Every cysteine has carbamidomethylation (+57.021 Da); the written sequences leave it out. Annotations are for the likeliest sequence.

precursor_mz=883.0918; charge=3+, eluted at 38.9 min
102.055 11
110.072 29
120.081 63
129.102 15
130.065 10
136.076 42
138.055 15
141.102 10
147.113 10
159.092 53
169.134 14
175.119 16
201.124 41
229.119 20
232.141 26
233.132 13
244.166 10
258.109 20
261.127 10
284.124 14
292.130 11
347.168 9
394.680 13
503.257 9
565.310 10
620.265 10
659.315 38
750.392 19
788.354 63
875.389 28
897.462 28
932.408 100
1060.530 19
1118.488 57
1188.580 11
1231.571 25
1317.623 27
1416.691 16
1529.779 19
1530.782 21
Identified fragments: 102.055 = immonium E | 110.072 = immonium H | 120.081 = immonium F | 136.076 = immonium Y | 159.092 = immonium W | 175.119 = y1 | 201.124 = EV-CO internal | 229.119 = EV internal | 232.141 = y2 | 258.109 = QE internal | 292.130 = YQ internal | 347.168 = y3 | 394.680 = y8(2+) | 565.310 = b6 | 620.265 = y6 | 659.315 = b12(2+) | 750.392 = b8 | 788.354 = y8 | 875.389 = y9 | 897.462 = b9 | 932.408 = y10 | 1060.530 = b10 | 1118.488 = y11 | 1188.580 = b11 | 1231.571 = y12 | 1317.623 = b12 | 1416.691 = b13 | 1529.779 = b14 | 1530.782 = b14 iso1
ID: HVGGTLGQFYQEVLWGSPAASDDGR
Match probability: 99%
Precursor error: +2.8 ppm | Source protein: Inter-alpha-trypsin inhibitor heavy chain H4 (ITIH4, Q14624) | Protein's organism: Homo sapiens | Observed mass: 2646.254 Da | Residues whose order the peaks leave open: H1-L6, G7-Q8, P18-A19, A20-D22

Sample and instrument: Taxonomy: Homo sapiens. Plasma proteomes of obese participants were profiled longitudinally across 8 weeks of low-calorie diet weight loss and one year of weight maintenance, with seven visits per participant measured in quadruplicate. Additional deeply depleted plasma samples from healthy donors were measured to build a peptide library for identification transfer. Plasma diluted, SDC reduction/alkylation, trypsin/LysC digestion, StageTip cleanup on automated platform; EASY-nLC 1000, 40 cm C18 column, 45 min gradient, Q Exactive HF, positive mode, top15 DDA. Experimental condition: material: blood plasma. MS/MS fragmentation: HCD.